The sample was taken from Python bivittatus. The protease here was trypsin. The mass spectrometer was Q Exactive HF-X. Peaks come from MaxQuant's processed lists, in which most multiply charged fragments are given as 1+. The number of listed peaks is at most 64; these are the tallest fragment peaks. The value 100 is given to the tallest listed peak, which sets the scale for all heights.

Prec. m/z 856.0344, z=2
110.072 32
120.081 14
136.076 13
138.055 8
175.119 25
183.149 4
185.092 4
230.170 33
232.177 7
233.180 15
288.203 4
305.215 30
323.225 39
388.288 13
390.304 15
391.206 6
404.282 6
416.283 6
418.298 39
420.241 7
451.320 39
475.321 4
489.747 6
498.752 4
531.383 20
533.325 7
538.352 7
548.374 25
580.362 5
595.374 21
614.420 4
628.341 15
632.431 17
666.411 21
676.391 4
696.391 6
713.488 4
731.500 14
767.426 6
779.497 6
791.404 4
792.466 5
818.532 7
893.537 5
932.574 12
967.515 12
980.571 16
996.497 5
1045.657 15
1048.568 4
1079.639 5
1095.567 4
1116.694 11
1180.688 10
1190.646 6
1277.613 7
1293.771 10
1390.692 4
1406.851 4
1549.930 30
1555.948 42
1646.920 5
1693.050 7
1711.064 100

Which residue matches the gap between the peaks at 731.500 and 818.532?
It works out to 87.032, which fits serine (S) (residue mass 87.032).

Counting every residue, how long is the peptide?
It has 11 residues.

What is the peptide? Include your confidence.
* [TMTpro]-LLTVSNLAGSK[TMTpro] (99%)

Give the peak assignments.
tag ion 305.215, a1 390.304, b1 418.298, y1 451.320, b2 531.383, y2 538.352, y3 595.374, b3-H2O 614.420, b3 632.431, y4 666.411, b4-H2O 713.488, b4 731.500, y5 779.497, b5 818.532, y6 893.537, b6 932.574, y7 980.571, b7 1045.657, y8 1079.639, b8 1116.694, y9 1180.688, y10 1293.771, prec 1711.064